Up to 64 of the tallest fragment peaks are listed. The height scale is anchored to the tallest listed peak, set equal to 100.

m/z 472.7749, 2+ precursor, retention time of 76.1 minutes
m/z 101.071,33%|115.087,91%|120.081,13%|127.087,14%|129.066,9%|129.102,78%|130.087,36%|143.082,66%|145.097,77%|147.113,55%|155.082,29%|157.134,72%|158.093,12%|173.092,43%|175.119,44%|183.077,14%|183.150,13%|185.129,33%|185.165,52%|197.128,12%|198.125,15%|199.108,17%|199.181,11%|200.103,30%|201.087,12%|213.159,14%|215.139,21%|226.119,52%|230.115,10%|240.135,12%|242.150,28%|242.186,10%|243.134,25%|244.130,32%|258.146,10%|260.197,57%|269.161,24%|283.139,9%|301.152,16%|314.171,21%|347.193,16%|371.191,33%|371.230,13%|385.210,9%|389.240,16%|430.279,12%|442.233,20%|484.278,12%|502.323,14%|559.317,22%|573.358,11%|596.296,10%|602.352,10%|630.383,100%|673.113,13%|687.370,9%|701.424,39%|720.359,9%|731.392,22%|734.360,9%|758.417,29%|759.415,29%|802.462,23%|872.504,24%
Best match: AATAGALEIK (99%)
Modifications: none | Calculated monoisotopic mass: 943.5338 Da | Precursor mass error: +1.5 ppm | Bond coverage: 8 of 9 | Protein: ABC transporter, substrate-binding protein, family 7 (L490_2798, A0ABR4RKG5) | Protein positions: 49-58 | Species: Bordetella bronchiseptica | Measured neutral mass: 943.535 Da | Order taken from the database: none
Peak labels: [(147.113, "y1+"), (260.197, "y2+"), (389.240, "y3+"), (502.323, "y4+"), (573.358, "y5+"), (630.383, "y6+"), (701.424, "y7+"), (802.462, "y8+"), (143.082, "b2+"), (244.130, "b3+"), (129.102, "y1-H2O+"), (130.087, "y1-NH3+"), (242.186, "y2-H2O+"), (371.230, "y3-H2O+"), (226.119, "b3-H2O+"), (115.087, "a2+"), (200.103, "internal AGA"), (230.115, "internal TAG"), (242.150, "internal GAL"), (301.152, "internal ATAG"), (314.171, "internal ALE"), (371.191, "internal GALE")]

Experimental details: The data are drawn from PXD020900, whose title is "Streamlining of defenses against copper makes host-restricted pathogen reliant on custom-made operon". The sample was sourced from Bordetella bronchiseptica. Conditions of this sample: material: cells; medium: Stainer-Scholte medium. The proteins underwent trypsin digestion. The data come from Q Exactive.